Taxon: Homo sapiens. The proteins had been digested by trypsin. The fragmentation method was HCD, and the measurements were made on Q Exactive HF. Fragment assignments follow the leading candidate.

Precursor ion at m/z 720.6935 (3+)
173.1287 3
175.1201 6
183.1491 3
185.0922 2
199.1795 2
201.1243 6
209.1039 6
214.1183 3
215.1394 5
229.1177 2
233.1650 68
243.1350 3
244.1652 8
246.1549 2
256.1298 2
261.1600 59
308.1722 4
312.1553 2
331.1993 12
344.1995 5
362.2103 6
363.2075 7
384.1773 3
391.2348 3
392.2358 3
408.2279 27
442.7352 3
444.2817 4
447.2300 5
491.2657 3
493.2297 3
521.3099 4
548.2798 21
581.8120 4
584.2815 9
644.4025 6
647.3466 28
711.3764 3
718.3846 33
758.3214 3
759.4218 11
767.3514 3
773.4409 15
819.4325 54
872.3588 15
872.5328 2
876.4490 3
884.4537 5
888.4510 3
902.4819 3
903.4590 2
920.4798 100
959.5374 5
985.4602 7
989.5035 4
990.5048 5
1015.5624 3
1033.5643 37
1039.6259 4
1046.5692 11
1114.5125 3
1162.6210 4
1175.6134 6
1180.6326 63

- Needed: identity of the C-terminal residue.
  It is lysine (K).

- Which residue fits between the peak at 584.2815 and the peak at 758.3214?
  That is a gap of 174.0399, so it matches cysteine (C) with propionamide (residue mass 174.0463).

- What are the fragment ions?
  872.3588  b7
773.4409  y7
331.1993  y3
1046.5692  y10
584.2815  b5
244.1652  y2
985.4602  b8
644.4025  y6
209.1039  b2
1175.6134  y11
959.5374  y9
308.1722  b3
444.2817  y4
758.3214  b6
493.2297  b8 2+
1114.5125  b9

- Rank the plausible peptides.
  AHVFEC[+71.0371]NLESSVESIISPK (prob. 0.90)

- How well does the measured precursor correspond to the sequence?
  That is an error of +0.8 ppm, since the calculated m/z is 720.6929.

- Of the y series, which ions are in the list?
  y2, y3, y4, y6, y7, y9, y10 and y11.